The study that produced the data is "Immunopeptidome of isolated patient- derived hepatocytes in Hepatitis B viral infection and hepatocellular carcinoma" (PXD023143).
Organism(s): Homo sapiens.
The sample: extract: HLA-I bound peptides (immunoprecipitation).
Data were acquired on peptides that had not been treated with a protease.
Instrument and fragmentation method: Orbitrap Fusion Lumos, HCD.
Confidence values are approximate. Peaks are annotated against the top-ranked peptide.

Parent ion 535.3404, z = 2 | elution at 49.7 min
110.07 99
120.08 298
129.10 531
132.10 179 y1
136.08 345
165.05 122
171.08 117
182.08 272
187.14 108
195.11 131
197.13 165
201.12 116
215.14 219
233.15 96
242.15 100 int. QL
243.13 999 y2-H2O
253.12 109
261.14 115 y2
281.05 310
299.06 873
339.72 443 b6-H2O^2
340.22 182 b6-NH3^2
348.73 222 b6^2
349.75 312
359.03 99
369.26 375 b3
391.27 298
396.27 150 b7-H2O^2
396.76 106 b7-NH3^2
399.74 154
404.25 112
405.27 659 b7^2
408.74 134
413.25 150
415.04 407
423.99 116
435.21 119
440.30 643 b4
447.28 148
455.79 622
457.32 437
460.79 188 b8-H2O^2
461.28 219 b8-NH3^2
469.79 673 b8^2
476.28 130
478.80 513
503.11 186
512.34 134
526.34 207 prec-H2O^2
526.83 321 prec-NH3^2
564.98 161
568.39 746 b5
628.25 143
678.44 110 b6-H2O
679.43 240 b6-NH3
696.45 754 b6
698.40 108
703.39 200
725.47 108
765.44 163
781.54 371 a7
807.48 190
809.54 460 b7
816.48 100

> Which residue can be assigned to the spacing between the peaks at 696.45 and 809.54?
Taking the difference yields 113.09, in agreement with leucine or isoleucine (L/I), residue mass 113.08.

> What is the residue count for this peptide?
9 amino acid residues.

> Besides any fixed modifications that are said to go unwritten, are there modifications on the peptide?
None to report.

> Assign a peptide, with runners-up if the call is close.
RLVAKQLEL
Probability correct: 0.99

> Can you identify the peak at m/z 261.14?
The peak at m/z 261.14 belongs to y2, i.e. the last 2 residues (EL), charge 1+.

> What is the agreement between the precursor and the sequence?
Referenced to the computed m/z of 535.3400, the error is +0.7 ppm.

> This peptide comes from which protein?
Mucin-6 (MUC6, Q6W4X9), residues 140 to 148.

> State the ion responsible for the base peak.
The ion y2-H2O gives the peak at m/z 243.13; it corresponds to the last 2 residues (EL), charge 1+ after loss of water.